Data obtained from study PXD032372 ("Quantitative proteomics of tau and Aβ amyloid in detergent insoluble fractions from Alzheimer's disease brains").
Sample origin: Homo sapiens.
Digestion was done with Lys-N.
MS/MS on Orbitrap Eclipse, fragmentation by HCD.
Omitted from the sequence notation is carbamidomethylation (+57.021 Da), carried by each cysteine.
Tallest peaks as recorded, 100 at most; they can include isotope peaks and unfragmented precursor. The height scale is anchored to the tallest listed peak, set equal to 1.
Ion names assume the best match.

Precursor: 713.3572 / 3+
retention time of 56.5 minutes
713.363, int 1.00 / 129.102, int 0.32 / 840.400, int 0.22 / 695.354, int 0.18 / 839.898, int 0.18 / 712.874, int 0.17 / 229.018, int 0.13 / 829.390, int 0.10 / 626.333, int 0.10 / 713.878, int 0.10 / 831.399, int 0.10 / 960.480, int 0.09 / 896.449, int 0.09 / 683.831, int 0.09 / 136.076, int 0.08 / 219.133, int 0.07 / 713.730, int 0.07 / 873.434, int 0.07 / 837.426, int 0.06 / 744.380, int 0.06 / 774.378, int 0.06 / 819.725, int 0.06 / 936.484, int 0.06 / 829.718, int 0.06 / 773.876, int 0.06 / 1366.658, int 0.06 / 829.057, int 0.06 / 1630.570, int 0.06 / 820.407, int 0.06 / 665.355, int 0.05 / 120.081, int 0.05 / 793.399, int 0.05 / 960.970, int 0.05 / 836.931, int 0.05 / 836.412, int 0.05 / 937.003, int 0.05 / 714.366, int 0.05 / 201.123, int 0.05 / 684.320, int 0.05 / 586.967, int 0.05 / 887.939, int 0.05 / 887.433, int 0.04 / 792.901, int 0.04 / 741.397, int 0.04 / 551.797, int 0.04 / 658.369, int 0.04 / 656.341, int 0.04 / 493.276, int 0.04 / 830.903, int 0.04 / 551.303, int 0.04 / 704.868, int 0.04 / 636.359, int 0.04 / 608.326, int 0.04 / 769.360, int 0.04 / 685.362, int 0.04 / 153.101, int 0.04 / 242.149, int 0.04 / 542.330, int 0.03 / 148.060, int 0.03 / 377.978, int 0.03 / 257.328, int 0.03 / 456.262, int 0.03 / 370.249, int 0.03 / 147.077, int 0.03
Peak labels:
mz,ion
713.363,prec³⁺
840.400,b15²⁺ 13C
839.898,b15²⁺
831.399,b15-NH3²⁺
960.480,b9
896.449,b16²⁺
683.831,b12²⁺
136.076,immonium Y
219.133,y2
873.434,b8
744.380,b7
774.378,b14-NH3²⁺
773.876,b14-H2O²⁺
1366.658,b12
201.123,y2-H2O
887.433,y8
830.903,b15-H2O²⁺
542.330,b5
370.249,b3
Top candidate: KLQTASDESYKDPTNIQLS, 99%
Formula: C91H148N24O35 | Monoisotopic mass: 2137.0539 Da | Intensity explained: 46% | Backbone bonds with an ion: 10 of 18 | Source protein: Isoform 2 of Spectrin alpha chain, non-erythrocytic 1 (SPTAN1, Q13813-2) | Precursor neutral mass: 2137.050 Da